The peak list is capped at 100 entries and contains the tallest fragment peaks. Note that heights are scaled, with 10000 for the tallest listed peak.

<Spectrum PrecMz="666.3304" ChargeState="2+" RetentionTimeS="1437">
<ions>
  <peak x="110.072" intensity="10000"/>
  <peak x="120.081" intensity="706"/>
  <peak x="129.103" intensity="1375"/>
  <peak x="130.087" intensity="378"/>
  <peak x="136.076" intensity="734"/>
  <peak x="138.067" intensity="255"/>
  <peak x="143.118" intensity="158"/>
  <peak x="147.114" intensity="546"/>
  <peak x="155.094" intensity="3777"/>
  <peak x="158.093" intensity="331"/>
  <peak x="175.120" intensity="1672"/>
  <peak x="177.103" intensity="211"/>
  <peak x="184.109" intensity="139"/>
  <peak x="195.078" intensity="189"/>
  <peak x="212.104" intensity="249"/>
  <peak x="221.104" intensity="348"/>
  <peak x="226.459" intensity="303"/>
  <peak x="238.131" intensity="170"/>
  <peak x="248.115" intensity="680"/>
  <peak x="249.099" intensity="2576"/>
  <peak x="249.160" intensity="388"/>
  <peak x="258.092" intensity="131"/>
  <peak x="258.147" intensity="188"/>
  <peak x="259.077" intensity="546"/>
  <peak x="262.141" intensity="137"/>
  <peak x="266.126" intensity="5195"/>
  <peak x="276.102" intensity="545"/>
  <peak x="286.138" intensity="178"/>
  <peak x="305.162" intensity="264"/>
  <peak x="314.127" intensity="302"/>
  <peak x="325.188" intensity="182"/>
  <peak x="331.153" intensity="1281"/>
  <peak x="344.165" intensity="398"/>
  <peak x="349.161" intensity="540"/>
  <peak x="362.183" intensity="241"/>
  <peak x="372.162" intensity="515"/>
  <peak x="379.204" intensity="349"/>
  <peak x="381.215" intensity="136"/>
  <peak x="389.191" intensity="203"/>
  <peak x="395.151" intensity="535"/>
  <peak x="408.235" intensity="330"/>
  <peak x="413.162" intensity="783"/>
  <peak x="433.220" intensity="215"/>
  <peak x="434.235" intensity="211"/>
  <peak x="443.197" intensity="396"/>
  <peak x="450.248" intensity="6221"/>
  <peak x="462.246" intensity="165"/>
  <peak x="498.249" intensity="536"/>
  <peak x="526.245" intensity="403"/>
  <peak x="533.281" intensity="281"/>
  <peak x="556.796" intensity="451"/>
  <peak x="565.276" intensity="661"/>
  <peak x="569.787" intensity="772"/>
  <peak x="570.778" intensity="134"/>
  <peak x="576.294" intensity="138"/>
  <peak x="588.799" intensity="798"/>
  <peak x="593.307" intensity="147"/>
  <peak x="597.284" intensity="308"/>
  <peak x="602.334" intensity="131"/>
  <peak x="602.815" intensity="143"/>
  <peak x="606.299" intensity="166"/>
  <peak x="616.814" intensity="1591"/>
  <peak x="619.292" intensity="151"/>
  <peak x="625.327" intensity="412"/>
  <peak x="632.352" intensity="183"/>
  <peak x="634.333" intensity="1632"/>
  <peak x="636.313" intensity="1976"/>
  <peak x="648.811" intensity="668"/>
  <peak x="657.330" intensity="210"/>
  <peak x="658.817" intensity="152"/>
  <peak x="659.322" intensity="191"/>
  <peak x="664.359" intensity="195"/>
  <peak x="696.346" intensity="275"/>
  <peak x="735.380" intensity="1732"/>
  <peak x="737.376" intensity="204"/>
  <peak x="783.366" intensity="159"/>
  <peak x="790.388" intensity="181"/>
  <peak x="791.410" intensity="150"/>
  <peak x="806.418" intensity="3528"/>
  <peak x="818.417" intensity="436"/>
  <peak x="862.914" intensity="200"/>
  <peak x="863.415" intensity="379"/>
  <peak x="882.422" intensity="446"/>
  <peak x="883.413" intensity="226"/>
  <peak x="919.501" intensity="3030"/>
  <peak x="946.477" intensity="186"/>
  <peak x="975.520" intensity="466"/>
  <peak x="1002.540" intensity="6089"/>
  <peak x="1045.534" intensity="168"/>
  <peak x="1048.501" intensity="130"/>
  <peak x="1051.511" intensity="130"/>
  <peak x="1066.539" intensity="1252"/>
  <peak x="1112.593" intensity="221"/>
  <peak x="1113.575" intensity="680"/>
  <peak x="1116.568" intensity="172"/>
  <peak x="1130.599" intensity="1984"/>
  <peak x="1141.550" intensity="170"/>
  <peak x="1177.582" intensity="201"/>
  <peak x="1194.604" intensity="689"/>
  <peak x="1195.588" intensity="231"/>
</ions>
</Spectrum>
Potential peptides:
* HQM(ox)IAVADAGFR [99%]
Calculated monoisotopic mass: 1330.6452 Da | Share of listed intensity explained: 71% | Backbone bonds with an ion: 9 of 11 | Precursor neutral mass: 1330.646 Da
Marked peaks:
110.072 H immonium
120.081 F immonium
158.093 y1-NH3
175.120 y1
238.131 a2
248.115 b2-H2O
249.099 b2-NH3
266.126 b2
276.102 int. QM(ox)
305.162 y2-NH3
349.161 b3-CH4SO
362.183 y3-NH3
395.151 b3-H2O
413.162 b3
433.220 y4-NH3
450.248 y4
462.246 b4-CH4SO
498.249 a4
526.245 b4
533.281 b5-CH4SO
565.276 y5
588.799 y11-H2O^2
597.284 b5
619.292 y6-NH3
632.352 b6-CH4SO
634.333 p-CH4SO^2
636.313 y6
657.330 p-H2O^2
696.346 b6
735.380 y7
806.418 y8
818.417 b8-CH4SO
882.422 b8
919.501 y9
946.477 b10-CH4SO
1002.540 y10-CH4SO
1066.539 y10
1130.599 y11-CH4SO
1177.582 y11-NH3
1194.604 y11

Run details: Digestion protease: trypsin. Fragment ions were generated by HCD.